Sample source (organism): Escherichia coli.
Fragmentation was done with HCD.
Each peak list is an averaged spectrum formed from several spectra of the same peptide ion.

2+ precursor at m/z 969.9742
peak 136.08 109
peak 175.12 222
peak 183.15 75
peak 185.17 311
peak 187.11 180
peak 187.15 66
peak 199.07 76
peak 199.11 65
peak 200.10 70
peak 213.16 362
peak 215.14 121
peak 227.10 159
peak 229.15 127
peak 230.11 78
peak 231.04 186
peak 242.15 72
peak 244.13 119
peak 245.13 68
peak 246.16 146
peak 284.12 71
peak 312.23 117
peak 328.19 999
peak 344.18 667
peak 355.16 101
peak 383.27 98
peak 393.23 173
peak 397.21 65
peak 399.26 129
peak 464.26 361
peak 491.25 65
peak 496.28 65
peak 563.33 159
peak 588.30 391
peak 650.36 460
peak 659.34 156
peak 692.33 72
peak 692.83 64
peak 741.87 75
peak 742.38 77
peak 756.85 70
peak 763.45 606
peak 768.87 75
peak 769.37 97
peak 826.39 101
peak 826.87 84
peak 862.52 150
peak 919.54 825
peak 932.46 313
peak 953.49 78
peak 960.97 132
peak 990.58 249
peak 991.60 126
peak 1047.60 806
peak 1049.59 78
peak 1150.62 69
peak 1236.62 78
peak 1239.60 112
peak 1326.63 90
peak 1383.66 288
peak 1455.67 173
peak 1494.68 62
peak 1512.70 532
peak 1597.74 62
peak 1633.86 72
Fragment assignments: 175.12 (y1 +R), 246.16 (y2 +A), 393.23 (y3 +F), 464.26 (y4 +A), 563.33 (y5 +V), 650.36 (y6 +S), 763.45 (y7 +L), 862.52 (y8 +V), 919.54 (y9 +G), 990.58 (y10 +A), 1047.60 (y11 +G), 1455.67 (y12 +C[+305.0682]), 1512.70 (y13 +G), 756.85 (y13^2+), 213.16 (b2 +VL), 328.19 (b3 +D), 1494.68 (y13-H2O), 185.17 (a2), 960.97 (prec-H2O^2+), 187.11 (internal-SV), 399.26 (internal-VLSV), 991.60 (y10 iso1)
Peptide call: VLDVGC[+305.0682]GAGVLSVAFAR - 99%
Modifications: glutathionylation on C6; Molecular formula: C82H135N23O27S2; Protein: Ribosomal RNA small subunit methyltransferase C (rsmC, P39406); Organism: Escherichia coli